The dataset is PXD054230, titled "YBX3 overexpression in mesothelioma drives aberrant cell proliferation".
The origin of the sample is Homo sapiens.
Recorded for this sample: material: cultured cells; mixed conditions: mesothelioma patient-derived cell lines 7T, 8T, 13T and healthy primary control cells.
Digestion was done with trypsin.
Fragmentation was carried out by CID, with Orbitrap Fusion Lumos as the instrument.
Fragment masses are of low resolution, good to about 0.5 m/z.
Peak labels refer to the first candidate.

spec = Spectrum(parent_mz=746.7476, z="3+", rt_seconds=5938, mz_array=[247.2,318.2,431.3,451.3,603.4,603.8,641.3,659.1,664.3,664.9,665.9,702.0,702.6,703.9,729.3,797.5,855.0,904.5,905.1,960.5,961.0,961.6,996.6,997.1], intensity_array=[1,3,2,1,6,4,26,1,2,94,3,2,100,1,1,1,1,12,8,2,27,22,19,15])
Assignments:
- 247.2: y2
- 318.2: y3
- 431.3: y4
- 904.5: b10^2
- 961.0: b11^2
- 996.6: b12^2
Leading candidate: (+304.21)-IEQK(+304.21)EELDDVIALD
Confidence in the match: 90%
Modifications: a TMTpro tag on the N-terminus and a TMTpro tag on K4
Mass error: -3.5 ppm
Matched intensity: 18%
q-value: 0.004
Protein: SUMO-activating enzyme subunit 2 (UBA2, Q9UBT2)
Taxon: Homo sapiens
Precursor neutral mass: 2237.221 Da